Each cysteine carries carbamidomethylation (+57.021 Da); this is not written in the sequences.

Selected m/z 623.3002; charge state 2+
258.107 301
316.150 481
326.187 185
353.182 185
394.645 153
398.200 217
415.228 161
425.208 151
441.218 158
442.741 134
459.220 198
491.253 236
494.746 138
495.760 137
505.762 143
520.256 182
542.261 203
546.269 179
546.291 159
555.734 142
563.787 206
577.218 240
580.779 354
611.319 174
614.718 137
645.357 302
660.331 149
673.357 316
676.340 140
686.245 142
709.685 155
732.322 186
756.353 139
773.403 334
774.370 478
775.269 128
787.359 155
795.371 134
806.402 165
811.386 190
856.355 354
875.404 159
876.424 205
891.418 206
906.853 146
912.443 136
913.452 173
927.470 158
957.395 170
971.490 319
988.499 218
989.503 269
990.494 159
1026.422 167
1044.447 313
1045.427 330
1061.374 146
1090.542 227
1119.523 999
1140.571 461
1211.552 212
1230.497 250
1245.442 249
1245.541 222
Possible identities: {"EQLTNDKTPEA": 0.99}
Explained intensity: 20%
Bonds covered: 5 of 10
Fragment annotation:
b2: 258.107
y3: 316.150
b3-H2O: 353.182
y9++: 494.746
y6: 660.331
y7-H2O: 756.353
y7: 774.370
b7-H2O: 811.386
y8: 875.404
b8-H2O: 912.443
y9: 988.499
y9 iso1: 989.503

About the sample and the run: Derived from Homo sapiens. Protein digestion was performed with trypsin. Spectra were acquired on timsTOF Pro. These are deconvoluted peaks, so an ion of higher charge, the precursor included, can appear at its 1+ m/z.